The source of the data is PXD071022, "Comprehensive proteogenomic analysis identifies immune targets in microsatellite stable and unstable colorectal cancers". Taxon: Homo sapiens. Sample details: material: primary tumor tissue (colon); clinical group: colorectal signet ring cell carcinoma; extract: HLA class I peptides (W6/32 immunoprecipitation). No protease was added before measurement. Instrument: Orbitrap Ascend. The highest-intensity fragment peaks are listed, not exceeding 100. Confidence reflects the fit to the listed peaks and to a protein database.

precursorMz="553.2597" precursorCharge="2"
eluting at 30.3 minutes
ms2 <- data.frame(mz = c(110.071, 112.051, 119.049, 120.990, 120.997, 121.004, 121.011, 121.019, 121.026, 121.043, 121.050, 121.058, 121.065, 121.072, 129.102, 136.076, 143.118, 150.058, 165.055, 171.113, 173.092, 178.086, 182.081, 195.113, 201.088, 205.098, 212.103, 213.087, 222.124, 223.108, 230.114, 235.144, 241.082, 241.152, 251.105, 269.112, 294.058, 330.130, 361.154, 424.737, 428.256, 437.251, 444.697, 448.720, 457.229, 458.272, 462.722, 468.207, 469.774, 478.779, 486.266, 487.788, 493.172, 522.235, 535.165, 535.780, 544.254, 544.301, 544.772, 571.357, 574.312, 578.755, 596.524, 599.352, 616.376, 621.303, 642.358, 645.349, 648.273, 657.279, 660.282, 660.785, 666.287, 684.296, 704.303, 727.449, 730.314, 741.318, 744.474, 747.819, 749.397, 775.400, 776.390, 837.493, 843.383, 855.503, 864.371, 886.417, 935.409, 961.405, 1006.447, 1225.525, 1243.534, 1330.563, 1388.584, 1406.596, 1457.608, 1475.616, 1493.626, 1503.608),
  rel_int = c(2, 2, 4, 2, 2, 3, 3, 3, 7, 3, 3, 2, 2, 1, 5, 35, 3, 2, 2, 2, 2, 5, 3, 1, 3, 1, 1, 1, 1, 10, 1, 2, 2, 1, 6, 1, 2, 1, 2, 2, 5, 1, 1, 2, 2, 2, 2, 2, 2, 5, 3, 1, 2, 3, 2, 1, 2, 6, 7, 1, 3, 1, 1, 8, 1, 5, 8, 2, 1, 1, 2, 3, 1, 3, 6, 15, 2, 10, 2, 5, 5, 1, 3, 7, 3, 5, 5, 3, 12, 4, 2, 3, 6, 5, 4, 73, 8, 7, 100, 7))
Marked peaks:
- 182.08: y1 +Y
- 437.25: y3 +RV
- 574.31: y4 +H
- 645.35: y5 +A
- 776.39: y6 +M
- 201.09: b2 +AE
- 330.13: b3 +E
- 462.72: b8²⁺
- 173.09: a2
- 544.25: precursor-H2O²⁺
- 110.07: immonium H
- 136.08: immonium Y
Suggested sequence: AEEMAHRVY
Probability: 90%
Next best: nothing close
Calculated monoisotopic mass: 1104.5022 Da
Precursor mass error: +2.4 ppm
Explained intensity: 11%
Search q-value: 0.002
Protein: Formin-binding protein 1-like (FNBP1L, Q5T0N5)
Position in protein: 90-98
Protein's organism: Homo sapiens
Observed mass: 1104.505 Da
Residues whose order the peaks leave open: A1-E2, R7-V8